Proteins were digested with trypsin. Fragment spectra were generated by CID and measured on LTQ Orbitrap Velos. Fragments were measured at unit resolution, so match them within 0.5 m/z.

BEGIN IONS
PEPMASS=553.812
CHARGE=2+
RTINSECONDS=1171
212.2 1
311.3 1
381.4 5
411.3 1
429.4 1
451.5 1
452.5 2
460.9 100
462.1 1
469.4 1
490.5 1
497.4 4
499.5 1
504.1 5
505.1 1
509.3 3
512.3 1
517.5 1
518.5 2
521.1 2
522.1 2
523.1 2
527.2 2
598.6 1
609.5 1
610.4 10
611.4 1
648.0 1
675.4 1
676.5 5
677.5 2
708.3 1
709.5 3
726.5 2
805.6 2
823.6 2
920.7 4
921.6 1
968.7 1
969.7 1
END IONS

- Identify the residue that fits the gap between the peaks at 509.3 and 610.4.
  The difference is 101.1, which corresponds to threonine (T), residue mass 101.0.

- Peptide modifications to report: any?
  Yes, the peptide carries a heavy SILAC label on R10.

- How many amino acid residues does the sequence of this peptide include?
  Length: 10 residues.

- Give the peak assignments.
  y4 509.3; y5 610.4; y8 920.7; y8^2+ 460.9; b5 497.4; b7 726.5; y5 isotope 611.4; y8 isotope 921.6

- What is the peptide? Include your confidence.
  VSPNVTQPVR[Label:13C(6)15N(4)]
Confidence in the match: 99%